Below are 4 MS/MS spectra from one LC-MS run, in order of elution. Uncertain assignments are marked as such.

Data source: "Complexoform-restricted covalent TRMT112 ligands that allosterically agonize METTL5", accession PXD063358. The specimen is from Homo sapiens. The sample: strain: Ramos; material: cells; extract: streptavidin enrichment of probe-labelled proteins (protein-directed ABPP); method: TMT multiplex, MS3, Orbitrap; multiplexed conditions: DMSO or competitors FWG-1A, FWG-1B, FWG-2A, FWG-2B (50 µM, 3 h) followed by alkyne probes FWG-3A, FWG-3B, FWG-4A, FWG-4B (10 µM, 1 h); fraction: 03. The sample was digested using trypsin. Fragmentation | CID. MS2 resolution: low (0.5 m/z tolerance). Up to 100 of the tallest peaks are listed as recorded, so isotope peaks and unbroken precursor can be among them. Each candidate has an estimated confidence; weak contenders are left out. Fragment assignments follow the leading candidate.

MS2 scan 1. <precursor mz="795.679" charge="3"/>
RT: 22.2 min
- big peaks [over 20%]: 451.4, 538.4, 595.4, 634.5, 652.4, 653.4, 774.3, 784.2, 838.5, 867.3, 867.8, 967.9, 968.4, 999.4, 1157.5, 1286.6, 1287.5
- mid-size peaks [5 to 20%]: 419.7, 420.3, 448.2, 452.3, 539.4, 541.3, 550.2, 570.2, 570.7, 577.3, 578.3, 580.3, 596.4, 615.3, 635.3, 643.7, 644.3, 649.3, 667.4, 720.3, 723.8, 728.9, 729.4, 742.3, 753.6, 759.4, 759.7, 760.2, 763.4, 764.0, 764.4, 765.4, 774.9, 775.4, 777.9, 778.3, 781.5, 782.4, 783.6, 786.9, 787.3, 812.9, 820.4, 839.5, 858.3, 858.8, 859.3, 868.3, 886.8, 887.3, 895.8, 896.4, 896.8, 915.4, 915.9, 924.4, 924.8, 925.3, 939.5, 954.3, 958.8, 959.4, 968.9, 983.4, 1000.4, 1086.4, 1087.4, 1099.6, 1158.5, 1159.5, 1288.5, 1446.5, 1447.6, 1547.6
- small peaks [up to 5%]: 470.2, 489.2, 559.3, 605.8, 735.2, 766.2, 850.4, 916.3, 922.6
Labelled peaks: y1 = 451.4 | y2 = 538.4 | y3 = 595.4 | y4 = 652.4 | y5 = 781.5 | y6 = 838.5 | y6++ = 419.7 | y7 = 939.5 | y7++ = 470.2 | y8 = 1099.6 | y8++ = 550.2 | y9++ = 615.3 | y16++ = 983.4 | b1 = 420.3 | b2 = 580.3 | b3 = 667.4 | b4 = 782.4 | b6 = 999.4 | b7 = 1086.4 | b8 = 1157.5 | b9 = 1286.6 | b9++ = 643.7 | b10 = 1446.5 | b10++ = 723.8 | b11 = 1547.6 | b13++ = 867.3 | b14++ = 895.8 | b15++ = 924.4 | b16++ = 968.4 | y4-H2O = 634.5 | y6-H2O = 820.4 | y7-NH3 = 922.6 | y8-H2O++ = 541.3 | y9-H2O++ = 605.8 | b3-H2O = 649.3 | b8-H2O++ = 570.2 | b13-H2O++ = 858.3 | b15-H2O++ = 915.4 | b11++ or y12++ = 774.3 | y1 isotope = 452.3 | y2 isotope = 539.4 | y3 isotope = 596.4 | y4-H2O isotope = 635.3 | y4 isotope = 653.4 | b6 isotope = 1000.4 | b7 isotope = 1087.4 | b8 isotope = 1158.5 | b9 isotope = 1287.5 | b10 isotope = 1447.6
Rank 1: [+304.2071]-DC[+57.0215]SN[+0.9840]GC[+57.0215]SAEC[+57.0215]TGEGGSK[+304.2071]
Assignment confidence: almost certain, 98%
Monoisotopic mass: 2384.0176 Da | From protein: Branched-chain-amino-acid aminotransferase, cytosolic (BCAT1, P54687) | Species: Homo sapiens | Precursor neutral mass: 2384.015 Da | Order not shown by the fragments: G5-C6

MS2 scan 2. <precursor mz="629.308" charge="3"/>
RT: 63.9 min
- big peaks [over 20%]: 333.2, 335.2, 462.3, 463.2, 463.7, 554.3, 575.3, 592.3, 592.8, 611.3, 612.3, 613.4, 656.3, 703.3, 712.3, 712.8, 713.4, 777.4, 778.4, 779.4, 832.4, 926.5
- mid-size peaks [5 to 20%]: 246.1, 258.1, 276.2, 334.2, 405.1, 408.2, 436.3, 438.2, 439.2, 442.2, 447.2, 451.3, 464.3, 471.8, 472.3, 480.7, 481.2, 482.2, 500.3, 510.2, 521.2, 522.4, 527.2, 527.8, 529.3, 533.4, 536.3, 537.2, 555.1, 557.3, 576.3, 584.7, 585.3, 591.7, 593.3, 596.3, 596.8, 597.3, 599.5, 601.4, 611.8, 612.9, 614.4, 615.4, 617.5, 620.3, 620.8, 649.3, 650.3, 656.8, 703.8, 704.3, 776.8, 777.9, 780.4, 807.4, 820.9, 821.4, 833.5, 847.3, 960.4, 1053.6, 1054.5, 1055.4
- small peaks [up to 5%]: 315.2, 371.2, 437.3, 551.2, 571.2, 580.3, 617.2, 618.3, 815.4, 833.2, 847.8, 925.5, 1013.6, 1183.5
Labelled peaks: y2 = 246.1 | y3 = 333.2 | y4 = 462.3 | y5 = 575.3 | y6 = 703.3 | y7 = 832.4 | y8 = 960.4 | y8++ = 481.2 | y9++ = 554.3 | b2 = 521.2 | b4 = 779.4 | b5 = 926.5 | b6 = 1054.5 | b6++ = 527.8 | b7 = 1183.5 | b7++ = 592.3 | b8++ = 656.3 | b9++ = 712.8 | b10++ = 777.4 | b11++ = 820.9 | y3-H2O = 315.2 | y7-NH3 = 815.4 | y4 isotope = 463.2 | y5 isotope = 576.3 | b4 isotope = 780.4 | b6 isotope = 1055.4
Rank 1: [+304.2071]-SEQ[+0.9840]EFQEQLESAR
Assignment confidence: highly likely, 95%
Monoisotopic mass: 1884.9026 Da | From protein: Methylcrotonoyl-CoA carboxylase subunit alpha, mitochondrial (MCCC1, Q96RQ3) | Species: Homo sapiens | Precursor neutral mass: 1884.902 Da | Order not shown by the fragments: S1-E2, Q3-E4, A12-R13

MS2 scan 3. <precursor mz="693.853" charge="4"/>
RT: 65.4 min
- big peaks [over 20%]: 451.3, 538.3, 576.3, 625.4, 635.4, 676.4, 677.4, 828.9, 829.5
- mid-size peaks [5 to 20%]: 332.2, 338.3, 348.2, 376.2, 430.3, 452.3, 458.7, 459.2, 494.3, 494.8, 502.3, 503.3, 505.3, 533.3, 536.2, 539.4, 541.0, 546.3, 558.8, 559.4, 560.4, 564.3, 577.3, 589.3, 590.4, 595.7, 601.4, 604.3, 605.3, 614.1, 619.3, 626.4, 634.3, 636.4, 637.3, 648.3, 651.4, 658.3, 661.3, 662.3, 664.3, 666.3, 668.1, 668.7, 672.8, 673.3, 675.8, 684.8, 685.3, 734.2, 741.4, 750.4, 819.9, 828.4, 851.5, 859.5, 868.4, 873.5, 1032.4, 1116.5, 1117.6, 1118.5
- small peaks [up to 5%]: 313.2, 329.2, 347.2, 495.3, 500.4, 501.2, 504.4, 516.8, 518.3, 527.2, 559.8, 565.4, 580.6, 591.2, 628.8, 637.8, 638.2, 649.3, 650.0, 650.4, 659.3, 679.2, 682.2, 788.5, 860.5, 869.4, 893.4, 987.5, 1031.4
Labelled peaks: y1 = 451.3 | y2 = 538.3 | y3 = 625.4 | y9++ = 637.3 | y10++ = 672.8 | y13++ = 828.9 | b2 = 505.3 | b3 = 576.3 | b4 = 673.3 | b8 = 987.5 | b9 = 1116.5 | b13++ = 750.4 | y2 isotope = 539.4 | b3 isotope = 577.3 | y3 isotope = 626.4
Rank 1: [+304.2071]-EAAPDAGAEPITADSDPAYSSK[+304.2071] at M+1
Assignment confidence: almost certain, 99%
Monoisotopic mass: 2770.3794 Da | From protein: Cell cycle and apoptosis regulator protein 2 (CCAR2, Q8N163) | Species: Homo sapiens | Precursor neutral mass: 2771.383 Da (M+1 peak) | Order not shown by the fragments: E1-A2, D5-A8, P10-T12, D14-Y19

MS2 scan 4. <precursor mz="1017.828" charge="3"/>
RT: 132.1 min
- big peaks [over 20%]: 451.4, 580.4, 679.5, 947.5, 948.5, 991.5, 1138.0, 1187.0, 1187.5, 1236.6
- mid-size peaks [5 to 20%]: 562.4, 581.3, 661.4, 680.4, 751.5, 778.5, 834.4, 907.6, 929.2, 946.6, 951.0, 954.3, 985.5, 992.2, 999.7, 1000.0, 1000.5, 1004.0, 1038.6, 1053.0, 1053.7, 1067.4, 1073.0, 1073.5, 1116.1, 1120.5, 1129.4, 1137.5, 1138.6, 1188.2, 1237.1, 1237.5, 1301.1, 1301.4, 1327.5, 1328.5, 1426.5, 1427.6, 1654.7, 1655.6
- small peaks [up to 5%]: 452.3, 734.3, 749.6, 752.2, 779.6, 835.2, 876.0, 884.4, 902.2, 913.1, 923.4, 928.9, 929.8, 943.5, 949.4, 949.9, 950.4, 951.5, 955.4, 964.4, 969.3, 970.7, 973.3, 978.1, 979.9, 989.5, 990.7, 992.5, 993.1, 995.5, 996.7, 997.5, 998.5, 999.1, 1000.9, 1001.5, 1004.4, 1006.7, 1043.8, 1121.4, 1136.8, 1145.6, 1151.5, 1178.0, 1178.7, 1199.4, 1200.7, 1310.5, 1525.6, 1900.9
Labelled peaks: y1 = 451.4 | y2 = 580.4 | y3 = 679.5 | y4 = 778.5 | y5 = 907.6 | y6 = 1038.6 | y13++ = 954.3 | y15++ = 1053.0 | b2 = 562.4 | b5 = 834.4 | b6 = 947.5 | b8 = 1145.6 | b14 = 1900.9 | b14++ = 951.0 | b16++ = 1073.0 | b17++ = 1137.5 | b18++ = 1187.0 | b19++ = 1236.6 | y3-H2O = 661.4 | y15-H3PO4++ = 1004.0 | b18-H2O++ = 1178.0 | y1 isotope = 452.3 | y2 isotope = 581.3 | y3 isotope = 680.4 | y4 isotope = 779.6 | b5 isotope = 835.2 | b6 isotope = 948.5
Rank 1: [+304.2071]-EQNSALPTSS[+79.9663]QDEELMEVVEK[+304.2071]
Assignment confidence: about even, 55%
Could also be: [+304.2071]-EQNSALPTS[+79.9663]SQDEELMEVVEK[+304.2071] (about even, 40%)
Localization is not certain.
From protein: Serine/arginine repetitive matrix protein 2 (SRRM2, Q9UQ35) | Species: Homo sapiens | Precursor neutral mass: 3050.462 Da